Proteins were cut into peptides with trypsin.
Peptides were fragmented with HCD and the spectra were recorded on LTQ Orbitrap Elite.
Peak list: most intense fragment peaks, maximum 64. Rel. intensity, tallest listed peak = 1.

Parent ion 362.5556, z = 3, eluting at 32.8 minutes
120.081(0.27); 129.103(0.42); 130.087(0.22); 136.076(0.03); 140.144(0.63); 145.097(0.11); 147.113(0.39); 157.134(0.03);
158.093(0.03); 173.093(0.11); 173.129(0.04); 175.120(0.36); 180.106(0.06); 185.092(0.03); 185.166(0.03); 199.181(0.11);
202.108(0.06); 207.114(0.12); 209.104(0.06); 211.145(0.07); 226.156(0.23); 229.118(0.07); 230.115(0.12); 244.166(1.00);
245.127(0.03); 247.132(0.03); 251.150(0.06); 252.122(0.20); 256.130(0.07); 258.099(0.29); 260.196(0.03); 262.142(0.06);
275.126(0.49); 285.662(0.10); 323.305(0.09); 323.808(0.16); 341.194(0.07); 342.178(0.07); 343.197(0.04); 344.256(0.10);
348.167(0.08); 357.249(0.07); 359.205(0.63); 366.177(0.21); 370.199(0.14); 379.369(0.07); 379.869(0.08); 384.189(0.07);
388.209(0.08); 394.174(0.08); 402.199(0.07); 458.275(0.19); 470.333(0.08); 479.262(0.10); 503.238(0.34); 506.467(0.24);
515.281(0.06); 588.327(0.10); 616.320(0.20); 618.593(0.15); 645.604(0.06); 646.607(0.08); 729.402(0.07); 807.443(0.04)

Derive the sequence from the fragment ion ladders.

The precursor ion (m/z 362.5556, charge 3+) has a neutral mass of 1084.645 Da.

We read the y series from the C-terminus, starting from water plus a proton (19.018):
y1 147.113: +128.095 = K
y2 244.166: +97.053 = P
y3 357.249: +113.083 = L/I
y4 470.333: +113.084 = L/I
Gap between the last y ion and the whole peptide (MH+): 615.32 = a gap of unknown composition

b series, N-terminal residue first, counted from a proton (1.007):
b2 275.126: +274.119 = a gap consistent with H + H
b3 388.209: +113.083 = L/I
b4 503.238: +115.029 = D
b5 616.320: +113.082 = L/I
b6 729.402: +113.082 = L/I
Between the last b ion and the whole peptide (MH+ - H2O): 338.24 = a gap of unknown composition

Combined: <274.119>LDLLLPK. These steps give only the mass of each gap. I and L are not distinguished.

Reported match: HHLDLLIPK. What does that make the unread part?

HH weighs 274.118, for the gap of 274.119.
The peptide's calculated mass is 1084.639 Da.

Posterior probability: 99%
Fragment assignments:
y1-H2O 129.103
y1-NH3 130.087
y1 147.113
y2-H2O 226.156
y2 244.166
a2 247.132
b4(2+) 252.122
b2 275.126
y3 357.249
internal HLD 366.177
b3-H2O 370.199
b3 388.209
y4 470.333
internal HLDL 479.262
b4 503.238
a5 588.327
b5 616.320
b6 729.402